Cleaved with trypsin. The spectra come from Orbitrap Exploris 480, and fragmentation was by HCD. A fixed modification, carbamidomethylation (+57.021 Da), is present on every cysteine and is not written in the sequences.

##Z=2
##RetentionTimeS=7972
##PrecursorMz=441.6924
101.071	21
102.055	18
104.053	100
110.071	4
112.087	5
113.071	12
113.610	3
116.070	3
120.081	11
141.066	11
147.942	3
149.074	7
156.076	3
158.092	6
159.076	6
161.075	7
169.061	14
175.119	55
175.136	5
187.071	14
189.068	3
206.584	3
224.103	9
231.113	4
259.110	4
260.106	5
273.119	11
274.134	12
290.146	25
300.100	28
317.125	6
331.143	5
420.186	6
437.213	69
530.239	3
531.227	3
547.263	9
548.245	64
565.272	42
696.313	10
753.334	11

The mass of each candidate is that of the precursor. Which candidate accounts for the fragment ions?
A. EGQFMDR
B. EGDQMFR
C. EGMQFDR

C, peptide EGMQFDR. Ion matches (b and y): 5 for A, 4 for B and 7 for C.

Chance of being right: 99%
Ion assignments:
immonium Q	101.071
a1	102.055
immonium M	104.053
immonium R-NH3	112.087
immonium F	120.081
y1-NH3	158.092
a2	159.076
internal GM-CO	161.075
b2-H2O	169.061
y1	175.119
b2	187.071
internal GM	189.068
internal MQ	260.106
y2-NH3	273.119
y4-H2O++	274.134
y2	290.146
b3-H2O	300.100
internal GMQ	317.125
y3-NH3	420.186
y3	437.213
y4-H2O	547.263
y4-NH3	548.245
y4	565.272
y5	696.313
y6	753.334